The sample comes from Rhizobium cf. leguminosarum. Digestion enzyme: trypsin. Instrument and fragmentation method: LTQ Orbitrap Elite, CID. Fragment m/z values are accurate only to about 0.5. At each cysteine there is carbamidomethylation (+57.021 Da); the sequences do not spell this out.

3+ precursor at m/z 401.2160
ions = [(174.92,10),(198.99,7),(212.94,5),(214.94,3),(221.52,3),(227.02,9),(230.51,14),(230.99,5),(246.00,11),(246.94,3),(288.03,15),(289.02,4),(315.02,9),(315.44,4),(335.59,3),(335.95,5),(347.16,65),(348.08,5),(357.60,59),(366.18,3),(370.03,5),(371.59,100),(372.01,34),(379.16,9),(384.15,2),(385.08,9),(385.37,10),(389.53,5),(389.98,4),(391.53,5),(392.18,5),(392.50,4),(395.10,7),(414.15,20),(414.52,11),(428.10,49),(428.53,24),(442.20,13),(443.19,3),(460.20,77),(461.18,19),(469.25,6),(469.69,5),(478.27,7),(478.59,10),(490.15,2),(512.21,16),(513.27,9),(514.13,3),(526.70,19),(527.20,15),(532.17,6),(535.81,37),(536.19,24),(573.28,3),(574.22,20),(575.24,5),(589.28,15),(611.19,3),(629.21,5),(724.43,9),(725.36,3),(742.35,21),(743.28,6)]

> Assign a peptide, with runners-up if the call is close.
MDREPLLTAR
Est. probability: 99%

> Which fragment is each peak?
371.59 → b6^2+
460.20 → y4
347.16 → y3
357.60 → y9^3+
428.10 → b7^2+
535.81 → y9^2+
742.35 → b6
461.18 → y4 13C
442.20 → y4-18
246.00 → y2
174.92 → y1
315.02 → b5^2+
385.08 → b3-18
478.27 → y8^2+
743.28 → b6 13C
532.17 → b4
629.21 → b5
573.28 → y5

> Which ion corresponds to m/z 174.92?
Assignment for m/z 174.92: y1, i.e. the last residue (R), charge 1+.

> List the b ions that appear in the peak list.
b4, b5, b6 and b7.

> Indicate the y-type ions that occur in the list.
y1, y2, y3, y4, y5, y8 and y9.